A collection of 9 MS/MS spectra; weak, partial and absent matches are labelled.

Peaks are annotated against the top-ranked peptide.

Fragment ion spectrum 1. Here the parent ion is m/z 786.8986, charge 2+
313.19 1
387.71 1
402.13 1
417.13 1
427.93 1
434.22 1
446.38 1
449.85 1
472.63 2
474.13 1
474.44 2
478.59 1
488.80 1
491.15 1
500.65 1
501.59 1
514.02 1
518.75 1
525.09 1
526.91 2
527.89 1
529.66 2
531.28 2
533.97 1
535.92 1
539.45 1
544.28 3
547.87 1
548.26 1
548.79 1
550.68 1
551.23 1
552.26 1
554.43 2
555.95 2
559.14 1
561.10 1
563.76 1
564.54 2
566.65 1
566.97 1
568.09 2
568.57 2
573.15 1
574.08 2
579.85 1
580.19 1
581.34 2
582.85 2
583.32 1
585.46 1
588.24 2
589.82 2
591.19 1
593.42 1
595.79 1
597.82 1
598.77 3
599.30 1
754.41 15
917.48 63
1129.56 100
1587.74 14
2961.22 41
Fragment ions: 544.28 y4, 754.41 y6 +PI, 917.48 y7 +Y, 1129.56 y9 +PD, 313.19 b3 +NVV
Candidate: NVVMPDYPIYFSK (90%)
Modifications: none | Explained intensity: 57% | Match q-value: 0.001 | Observed mass: 1571.783 Da | Order not fixed by the main ion series: N1-V3, P5-D6, P8-I9, Y10-K13

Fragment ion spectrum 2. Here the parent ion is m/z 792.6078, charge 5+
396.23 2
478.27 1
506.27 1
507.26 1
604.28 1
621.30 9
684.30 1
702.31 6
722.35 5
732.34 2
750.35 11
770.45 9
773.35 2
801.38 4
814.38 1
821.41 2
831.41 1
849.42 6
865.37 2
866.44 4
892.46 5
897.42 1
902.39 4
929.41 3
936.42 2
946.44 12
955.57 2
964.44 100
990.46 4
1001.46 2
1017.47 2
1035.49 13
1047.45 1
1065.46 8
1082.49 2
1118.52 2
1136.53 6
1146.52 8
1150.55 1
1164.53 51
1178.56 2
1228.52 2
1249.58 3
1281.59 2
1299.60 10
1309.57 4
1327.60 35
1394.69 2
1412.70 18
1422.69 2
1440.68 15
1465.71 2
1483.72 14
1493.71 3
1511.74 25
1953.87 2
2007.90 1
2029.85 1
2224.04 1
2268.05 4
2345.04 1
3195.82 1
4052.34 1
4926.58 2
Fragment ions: 770.45 y7, 955.57 y9 +GK, 506.27 b4, 621.30 b5 +D, 750.35 b6 +E, 849.42 b7 +V, 964.44 b8 +D, 1035.49 b9 +A, 1164.53 b10 +E, 1327.60 b11 +Y, 1440.68 b12 +I, 2007.90 b17, 604.28 b5-NH3, 732.34 b6-H2O, 831.41 b7-H2O, 946.44 b8-H2O, 1017.47 b9-H2O, 1146.52 b10-H2O, 1309.57 b11-H2O, 1493.71 b13-H2O, 722.35 a6, 1136.53 a10, 1299.60 a11, 396.23 PANI internal
Candidate: YVSRDEVDAEYIAHETEVLTQQALNEGKPANIVEK (90%)
Modifications: none | Explained intensity: 68% | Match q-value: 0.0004 | Observed mass: 3958.003 Da | Order not fixed by the main ion series: Y1-R4, A13-E17, V18-E26, G27-K28, P29-K35

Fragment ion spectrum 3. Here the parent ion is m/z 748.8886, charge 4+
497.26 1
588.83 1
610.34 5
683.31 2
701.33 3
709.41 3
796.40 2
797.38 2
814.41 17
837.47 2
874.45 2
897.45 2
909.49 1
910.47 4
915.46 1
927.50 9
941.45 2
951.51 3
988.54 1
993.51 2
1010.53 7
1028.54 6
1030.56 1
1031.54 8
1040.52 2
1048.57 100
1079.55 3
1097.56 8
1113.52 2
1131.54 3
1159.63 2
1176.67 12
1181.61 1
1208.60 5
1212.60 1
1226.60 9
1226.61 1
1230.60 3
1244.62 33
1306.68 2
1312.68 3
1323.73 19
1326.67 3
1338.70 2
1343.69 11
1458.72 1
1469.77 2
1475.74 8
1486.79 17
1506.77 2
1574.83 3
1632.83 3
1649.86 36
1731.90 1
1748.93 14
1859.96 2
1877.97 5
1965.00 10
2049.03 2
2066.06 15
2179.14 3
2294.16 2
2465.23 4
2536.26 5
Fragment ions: 497.26 y4, 610.34 y5 +L, 709.41 y6 +V, 837.47 y7 +Q, 951.51 y8 +N, 1048.57 y9 +P, 1176.67 y10 +K, 588.83 y10++, 1323.73 y11 +F, 1486.79 y12 +Y, 1649.86 y13 +Y, 1748.93 y14 +V, 1877.97 y15 +E, 1965.00 y16 +S, 2066.06 y17 +T, 2179.14 y18 +I, 2294.16 y19 +D, 2465.23 y21 +GN, 2536.26 y22 +A, 814.41 b8, 927.50 b9 +I, 1028.54 b10 +T, 1244.62 b12 +SE, 1343.69 b13 +V, 1031.54 y9-NH3, 1159.63 y10-NH3, 1469.77 y12-NH3, 1632.83 y13-NH3, 1731.90 y14-NH3, 1859.96 y15-H2O, 2049.03 y17-NH3, 796.40 b8-H2O, 797.38 b8-NH3, 909.49 b9-H2O, 910.47 b9-NH3, 1010.53 b10-H2O, 1097.56 b11-H2O, 1226.61 b12-H2O, 1326.67 b13-NH3
Candidate: IPVFAGNDITSEVYYFKPNQVLNAHR (99%)
Modifications: none | Explained intensity: 85% | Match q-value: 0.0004 | Observed mass: 2991.525 Da | Order not fixed by the main ion series: I1-F4, G6-N7, N23-R26

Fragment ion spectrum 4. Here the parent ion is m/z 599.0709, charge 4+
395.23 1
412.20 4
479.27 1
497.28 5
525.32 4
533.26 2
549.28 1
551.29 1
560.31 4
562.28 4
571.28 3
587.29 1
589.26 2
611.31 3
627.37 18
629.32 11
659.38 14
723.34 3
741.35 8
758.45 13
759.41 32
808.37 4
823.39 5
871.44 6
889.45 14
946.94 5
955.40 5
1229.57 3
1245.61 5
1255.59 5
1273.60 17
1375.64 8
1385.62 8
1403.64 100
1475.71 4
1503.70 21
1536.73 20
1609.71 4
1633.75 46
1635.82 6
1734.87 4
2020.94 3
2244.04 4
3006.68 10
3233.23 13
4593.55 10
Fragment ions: 560.31 y5, 659.38 y6 +V, 758.45 y7 +V, 1536.73 b14, 1635.82 b15 +V, 1734.87 b16 +V
Candidate: HKPTFTPHVDGGDFVVVVNAEK (60%); alternatively something unlisted (40%)
Observed mass: 2392.254 Da

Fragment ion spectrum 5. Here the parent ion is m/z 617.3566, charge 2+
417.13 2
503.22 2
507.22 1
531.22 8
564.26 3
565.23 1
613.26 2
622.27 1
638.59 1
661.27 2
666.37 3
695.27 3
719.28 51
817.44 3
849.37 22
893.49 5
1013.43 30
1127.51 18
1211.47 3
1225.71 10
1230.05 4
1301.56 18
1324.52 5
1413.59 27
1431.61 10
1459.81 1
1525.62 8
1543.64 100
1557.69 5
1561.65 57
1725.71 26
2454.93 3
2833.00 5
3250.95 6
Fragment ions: 666.37 y6, 893.49 y8 +NI
Candidate: NLINIAHPSVR (60%); alternatively something unlisted (40%)
Observed mass: 1232.699 Da

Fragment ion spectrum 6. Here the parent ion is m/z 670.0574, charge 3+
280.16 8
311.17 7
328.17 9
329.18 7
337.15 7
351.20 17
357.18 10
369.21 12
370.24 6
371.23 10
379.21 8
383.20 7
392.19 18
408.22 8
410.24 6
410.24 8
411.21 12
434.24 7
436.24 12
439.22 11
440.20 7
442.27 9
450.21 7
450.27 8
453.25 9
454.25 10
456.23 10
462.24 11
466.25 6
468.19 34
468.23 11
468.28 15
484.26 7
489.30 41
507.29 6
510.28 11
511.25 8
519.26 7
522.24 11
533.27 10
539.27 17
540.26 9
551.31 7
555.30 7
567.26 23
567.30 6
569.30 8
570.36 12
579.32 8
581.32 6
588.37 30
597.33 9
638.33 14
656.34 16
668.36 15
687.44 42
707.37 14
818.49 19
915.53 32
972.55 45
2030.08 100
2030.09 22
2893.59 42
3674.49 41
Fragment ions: 489.30 y4, 588.37 y5 +V, 687.44 y6 +V, 915.53 y8 +PM, 972.55 y9 +G, 370.24 y3-H2O, 371.23 y3-NH3, 570.36 y5-H2O, 311.17 VTQ-H2O internal, 328.17 PMV internal, 329.18 VTQ internal, 357.18 VEAG internal, 369.21 PVTA internal, 442.27 VTQI internal, 468.28 PVTAV internal, 597.33 PVTAVE internal, 656.34 PMVVTQ internal
Candidate: GVVIPVTAVEAGPMVVTQIK (90%)
Modifications: none | Explained intensity: 32% | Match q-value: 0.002 | Observed mass: 2007.150 Da | Order not fixed by the main ion series: G1-A11, P13-M14, T17-K20

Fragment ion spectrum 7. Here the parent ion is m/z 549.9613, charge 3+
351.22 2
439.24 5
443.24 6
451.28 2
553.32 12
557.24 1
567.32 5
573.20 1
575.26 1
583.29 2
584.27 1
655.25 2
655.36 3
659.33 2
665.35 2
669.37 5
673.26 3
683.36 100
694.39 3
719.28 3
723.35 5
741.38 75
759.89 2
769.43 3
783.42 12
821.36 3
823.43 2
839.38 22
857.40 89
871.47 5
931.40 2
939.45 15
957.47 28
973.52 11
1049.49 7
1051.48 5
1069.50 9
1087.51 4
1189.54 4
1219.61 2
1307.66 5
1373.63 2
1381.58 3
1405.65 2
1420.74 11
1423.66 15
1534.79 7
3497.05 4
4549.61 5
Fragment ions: 694.39 y5, 823.43 y6 +E, 1307.66 y10, 1420.74 y11 +I, 1534.79 y12 +N
Candidate: ININQEIEKEYVR (90%)
Modifications: none | Explained intensity: 5% | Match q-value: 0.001 | Observed mass: 1646.862 Da | Order not fixed by the main ion series: N4-I7, K9-R13

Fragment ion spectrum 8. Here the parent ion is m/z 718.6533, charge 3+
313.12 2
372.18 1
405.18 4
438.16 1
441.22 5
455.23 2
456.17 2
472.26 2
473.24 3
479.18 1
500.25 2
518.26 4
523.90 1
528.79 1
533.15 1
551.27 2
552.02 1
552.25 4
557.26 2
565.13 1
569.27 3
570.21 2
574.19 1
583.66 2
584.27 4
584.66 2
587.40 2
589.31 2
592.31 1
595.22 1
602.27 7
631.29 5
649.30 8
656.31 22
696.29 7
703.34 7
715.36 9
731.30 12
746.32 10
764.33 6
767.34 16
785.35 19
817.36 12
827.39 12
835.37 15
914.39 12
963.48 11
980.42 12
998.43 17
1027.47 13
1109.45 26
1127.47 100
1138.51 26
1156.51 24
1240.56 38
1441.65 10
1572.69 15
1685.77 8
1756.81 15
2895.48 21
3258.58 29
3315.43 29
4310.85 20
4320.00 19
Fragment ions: 313.12 y2 +M(ox)F, 441.22 y3 +K, 656.31 y5 +SQ, 785.35 y6 +E, 914.39 y7 +E, 1156.51 y9 +EL, 405.18 b4, 518.26 b5 +L, 649.30 b6 +M, 764.33 b7 +D, 835.37 b8 +A, 998.43 b9 +Y, 1127.47 b10 +E, 1240.56 b11 +L, 551.27 y4-H2O, 552.25 y4-NH3, 592.31 y5-CH4SO, 767.34 y6-H2O, 963.48 y8-CH4SO, 1138.51 y9-H2O, 1441.65 y12-CH4SO, 1572.69 y13-CH4SO, 1685.77 y14-CH4SO, 1756.81 y15-CH4SO, 500.25 b5-H2O, 631.29 b6-H2O, 746.32 b7-H2O, 817.36 b8-H2O, 980.42 b9-H2O, 1109.45 b10-H2O, 372.18 ELE internal, 473.24 ESQK internal, 479.18 DAYE internal
Candidate: FGEALMDAYELEESQKM(ox)F (99%)
Modifications: oxidation on M17 | Explained intensity: 67% | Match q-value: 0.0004 | Observed mass: 2152.938 Da | Order not fixed by the main ion series: F1-A4, S14-Q15, M17-F18

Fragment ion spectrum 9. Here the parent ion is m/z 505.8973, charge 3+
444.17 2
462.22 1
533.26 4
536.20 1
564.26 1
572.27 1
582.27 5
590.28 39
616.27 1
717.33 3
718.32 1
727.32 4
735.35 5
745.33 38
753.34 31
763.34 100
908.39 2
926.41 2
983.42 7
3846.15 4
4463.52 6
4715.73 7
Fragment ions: 462.22 y4, 533.26 y5 +A, 590.28 y6 +G, 753.34 y7 +Y, 763.34 b6, 926.41 b7 +Y, 983.42 b8 +G, 572.27 y6-H2O, 582.27 b5-H2O, 745.33 b6-H2O, 908.39 b7-H2O, 735.35 a6
Candidate: HSLFDYYGAEDAK (90%)
Modifications: none | Explained intensity: 89% | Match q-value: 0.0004 | Observed mass: 1514.670 Da | Order not fixed by the main ion series: H1-Y6, E10-K13

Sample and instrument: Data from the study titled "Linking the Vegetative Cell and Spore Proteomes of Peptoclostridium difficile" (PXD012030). Sample source (organism): Clostridioides difficile 630. Bead-beating lysis, reduction/alkylation, Lys-C/trypsin digestion, C18 desalting, ZIC-HILIC fractionation into 10 fractions; nanoLC C18 (120 min gradient) on Apex Ultra 7 T FT-ICR, data-dependent MS/MS; 15N metabolic labelling of vegetative cells. Conditions of this sample: strain: 630; method: 15N metabolic labelling; ZIC-HILIC fractionation; nanoLC FT-ICR MS/MS. Peptides were produced with trypsin as the protease.